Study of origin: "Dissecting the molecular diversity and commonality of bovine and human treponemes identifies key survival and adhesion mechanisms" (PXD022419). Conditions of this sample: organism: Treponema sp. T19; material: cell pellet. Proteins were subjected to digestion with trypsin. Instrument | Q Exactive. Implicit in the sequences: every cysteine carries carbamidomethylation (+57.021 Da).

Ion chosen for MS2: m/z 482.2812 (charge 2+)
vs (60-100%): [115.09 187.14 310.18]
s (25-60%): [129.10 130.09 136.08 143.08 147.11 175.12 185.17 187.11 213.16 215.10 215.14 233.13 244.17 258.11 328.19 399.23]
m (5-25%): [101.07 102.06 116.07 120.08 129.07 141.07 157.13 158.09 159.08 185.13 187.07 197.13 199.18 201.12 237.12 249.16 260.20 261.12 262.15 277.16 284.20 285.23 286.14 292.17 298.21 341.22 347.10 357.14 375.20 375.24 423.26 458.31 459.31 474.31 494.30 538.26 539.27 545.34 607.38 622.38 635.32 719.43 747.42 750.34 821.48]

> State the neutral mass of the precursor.
962.548 Da, i.e. (m/z − 1.00728) × 2.

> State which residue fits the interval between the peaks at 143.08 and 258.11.
Measured gap 115.03 versus residue mass 115.03: a match to aspartate (D).

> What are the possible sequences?
1) AADVLAIYK (prob. 99%)

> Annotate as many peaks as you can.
[(115.09, "a2"), (310.18, "y2"), (147.11, "y1"), (328.19, "internal DVL"), (143.08, "b2"), (136.08, "imm(Y)"), (399.23, "internal ADVL"), (129.10, "y1-H2O"), (258.11, "b3"), (130.09, "y1-NH3"), (607.38, "y5"), (494.30, "y4"), (423.26, "y3"), (284.20, "internal VLA"), (286.14, "internal ADV"), (821.48, "y7"), (292.17, "y2-H2O"), (298.21, "internal LAI")]

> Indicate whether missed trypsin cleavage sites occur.
None were missed.

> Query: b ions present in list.
b2 and b3.

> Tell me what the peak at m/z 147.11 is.
The peak at m/z 147.11 belongs to y1, i.e. the last residue (K), charge 1+.

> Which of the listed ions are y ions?
y1, y2, y3, y4, y5 and y7.